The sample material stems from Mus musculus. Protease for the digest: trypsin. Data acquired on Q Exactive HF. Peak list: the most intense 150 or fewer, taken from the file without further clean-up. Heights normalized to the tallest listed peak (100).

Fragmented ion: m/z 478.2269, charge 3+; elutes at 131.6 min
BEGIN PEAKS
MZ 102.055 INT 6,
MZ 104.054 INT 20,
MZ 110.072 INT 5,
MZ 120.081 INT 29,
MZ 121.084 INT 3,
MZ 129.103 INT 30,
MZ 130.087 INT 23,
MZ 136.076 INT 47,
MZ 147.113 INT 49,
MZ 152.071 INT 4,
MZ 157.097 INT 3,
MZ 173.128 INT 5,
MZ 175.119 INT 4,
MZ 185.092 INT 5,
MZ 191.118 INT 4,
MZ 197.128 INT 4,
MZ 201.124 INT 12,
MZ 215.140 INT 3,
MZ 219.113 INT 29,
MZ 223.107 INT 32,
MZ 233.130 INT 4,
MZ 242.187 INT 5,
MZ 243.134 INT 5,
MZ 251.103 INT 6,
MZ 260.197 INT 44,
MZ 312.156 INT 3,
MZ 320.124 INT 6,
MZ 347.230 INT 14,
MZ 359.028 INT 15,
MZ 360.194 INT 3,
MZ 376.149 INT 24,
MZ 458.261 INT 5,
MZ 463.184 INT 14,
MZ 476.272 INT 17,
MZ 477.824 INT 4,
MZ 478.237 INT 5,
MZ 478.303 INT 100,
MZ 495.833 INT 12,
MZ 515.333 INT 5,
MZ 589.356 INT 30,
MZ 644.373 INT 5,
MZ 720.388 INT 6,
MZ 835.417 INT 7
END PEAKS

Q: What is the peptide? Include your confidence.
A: SYSPYDMLESIK (very strong, 99%)

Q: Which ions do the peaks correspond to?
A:
  102.055 imm(E)
  104.054 imm(M)
  129.103 y1-H2O
  130.087 y1-NH3
  136.076 imm(Y)
  147.113 y1
  157.097 internal-SP-CO
  173.128 internal-SI-CO
  185.092 internal-SP
  201.124 internal-SI
  215.140 internal-LE-CO
  223.107 a2
  242.187 y2-H2O
  243.134 internal-LE
  251.103 b2
  260.197 y2
  320.124 b3-H2O
  347.230 y3
  376.149 internal-PYD
  458.261 y4-H2O
  463.184 internal-SPYD
  476.272 y4
  589.356 y5
  835.417 y7

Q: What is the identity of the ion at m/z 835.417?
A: At m/z 835.417 the ion is y7, which denotes the last 7 residues (DMLESIK), charge 1+.

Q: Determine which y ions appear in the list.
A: y1, y2, y3, y4, y5 and y7.

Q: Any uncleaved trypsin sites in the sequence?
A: Missed cleavages: none.